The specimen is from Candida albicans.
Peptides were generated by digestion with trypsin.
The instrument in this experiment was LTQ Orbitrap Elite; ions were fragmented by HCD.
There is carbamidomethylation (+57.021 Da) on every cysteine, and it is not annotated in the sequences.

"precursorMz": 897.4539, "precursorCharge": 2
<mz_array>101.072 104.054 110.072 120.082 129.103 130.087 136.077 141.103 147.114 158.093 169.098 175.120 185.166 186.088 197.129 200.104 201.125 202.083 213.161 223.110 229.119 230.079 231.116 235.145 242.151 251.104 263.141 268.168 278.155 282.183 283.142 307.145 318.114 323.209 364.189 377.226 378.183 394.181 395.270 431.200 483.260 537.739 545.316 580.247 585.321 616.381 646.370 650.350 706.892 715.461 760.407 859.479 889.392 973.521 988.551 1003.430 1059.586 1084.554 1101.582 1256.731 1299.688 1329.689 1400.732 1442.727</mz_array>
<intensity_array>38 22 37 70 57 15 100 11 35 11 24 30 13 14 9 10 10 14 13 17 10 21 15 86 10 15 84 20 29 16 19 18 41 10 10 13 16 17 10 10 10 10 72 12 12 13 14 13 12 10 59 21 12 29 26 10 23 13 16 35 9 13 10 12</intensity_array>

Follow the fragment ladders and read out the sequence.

Given a precursor m/z of 897.4539 and a charge of 2+, the neutral mass equals 1792.893 Da.

For the y series, read from the C-terminus and start from water plus a proton (19.018):
y1 147.114: +128.096 = K
y2 278.155: +131.041 = M
y3 377.226: +99.071 = V
y5 545.316: +168.090 = possibly A + P (order not shown)
y6 646.370: +101.054 = T
y ion 760.407: +114.037 = a gap consistent with N, or G + G
y ion 859.479: +99.072 = V
y ion 973.521: +114.042 = N
y ion 1101.582: +128.061 = Q
y ion 1329.689: +228.107 = possibly D + L/I, or E + V, or M + P (order not shown)
y ion 1400.732: +71.043 = A
From the last y ion to the intact peptide (MH+): 393.17 = a gap that this step does not resolve

Stepping through the b ions from the N-terminus, beginning from a proton (1.007):
b2 263.141: +262.134 = possibly V + Y (order not shown)
b3 394.181: +131.040 = M
b ion 580.247: +186.066 = possibly W, or A + D, or E + G (order not shown)

From b 580.247, y 1329.689 and the neutral mass: 115.03 = D
From b 580.247, y 1101.582 and the neutral mass: 113.08 = L/I

These steps get as far as <262.134>MADLQNV<114.037>T<168.090>VMK, leaving the gaps open. Any L could be I.

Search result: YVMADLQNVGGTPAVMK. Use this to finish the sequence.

262.134 = YV (calculated 262.132)
114.037 = GG (calculated 114.043)
168.090 = PA (calculated 168.090)
Its calculated mass is 1792.885 Da, and the precursor gives 1792.893.

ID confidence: almost certain
Fragment annotation: 101.072 -> Imm-Q | 104.054 -> Imm-M | 129.103 -> y1-H2O | 130.087 -> y1-NH3 | 136.077 -> Imm-Y | 141.103 -> internal PA-CO | 147.114 -> y1 | 169.098 -> internal PA | 201.125 -> internal DL-CO | 229.119 -> internal DL | 231.116 -> internal VM | 235.145 -> a2 | 242.151 -> internal LQ | 263.141 -> b2 | 268.168 -> internal PAV | 278.155 -> y2 | 318.114 -> internal MAD | 377.226 -> y3 | 394.181 -> b3 | 431.200 -> internal MADL | 545.316 -> y5 | 580.247 -> b5 | 646.370 -> y6 | 760.407 -> y8 | 859.479 -> y9 | 973.521 -> y10 | 1084.554 -> y11-NH3 | 1101.582 -> y11 | 1329.689 -> y13 | 1400.732 -> y14